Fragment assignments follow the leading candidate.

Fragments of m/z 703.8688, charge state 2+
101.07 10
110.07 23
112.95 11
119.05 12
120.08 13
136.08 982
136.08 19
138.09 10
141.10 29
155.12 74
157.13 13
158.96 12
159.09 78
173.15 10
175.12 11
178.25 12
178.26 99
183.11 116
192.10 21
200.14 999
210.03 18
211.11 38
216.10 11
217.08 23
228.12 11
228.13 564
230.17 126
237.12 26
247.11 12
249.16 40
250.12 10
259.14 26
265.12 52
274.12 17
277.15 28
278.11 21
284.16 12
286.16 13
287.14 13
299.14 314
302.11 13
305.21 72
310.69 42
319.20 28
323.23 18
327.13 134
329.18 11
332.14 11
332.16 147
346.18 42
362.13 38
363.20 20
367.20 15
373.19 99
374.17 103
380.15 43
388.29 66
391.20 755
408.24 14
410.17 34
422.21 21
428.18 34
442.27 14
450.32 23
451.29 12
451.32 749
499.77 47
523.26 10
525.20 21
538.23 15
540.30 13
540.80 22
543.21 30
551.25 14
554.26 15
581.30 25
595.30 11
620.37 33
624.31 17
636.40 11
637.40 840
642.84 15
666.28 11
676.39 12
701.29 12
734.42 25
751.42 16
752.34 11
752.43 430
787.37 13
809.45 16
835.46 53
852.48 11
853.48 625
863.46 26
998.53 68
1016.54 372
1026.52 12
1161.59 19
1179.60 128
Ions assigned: 136.08 [imm Y], 159.09 [imm W], 200.14 [a2], 211.11 [b2-NH3], 217.08 [int TD], 228.13 [b2], 237.12 [int YT-CO], 247.11 [int YT-H2O], 249.16 [int LY-CO], 265.12 [int YT], 274.12 [int DW-CO], 277.15 [int LY], 299.14 [int YY-CO], 302.11 [int DW], 305.21 [tag ion], 327.13 [int YY], 362.13 [int YTD-H2O], 363.20 [a3], 373.19 [b3-H2O], 374.17 [b3-NH3], 380.15 [int YTD], 391.20 [b3], 410.17 [int YYT-H2O], 428.18 [int YYT], 451.32 [y1], 499.77 [y5-H2O(2+)], 543.21 [int YYTD], 554.26 [b4], 581.30 [y6-H2O(2+)], 620.37 [y2-NH3], 637.40 [y2], 734.42 [y3-H2O], 752.43 [y3], 835.46 [y4-H2O], 853.48 [y4], 998.53 [y5-H2O], 1016.54 [y5], 1161.59 [y6-H2O], 1179.60 [y6]
Hits:
1. NLYYTDWK(tmtpro) - high, 99%
PTMs: a TMTpro tag on K8
Matched intensity: 84%
Bond coverage: 6 of 7
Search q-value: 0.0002

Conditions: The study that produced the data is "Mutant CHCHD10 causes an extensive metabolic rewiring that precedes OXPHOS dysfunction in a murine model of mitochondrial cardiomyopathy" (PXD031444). The sample material stems from Mus musculus. Conditions of this sample: material: heart. The sample was digested using trypsin. Setup: Orbitrap Fusion Lumos, HCD.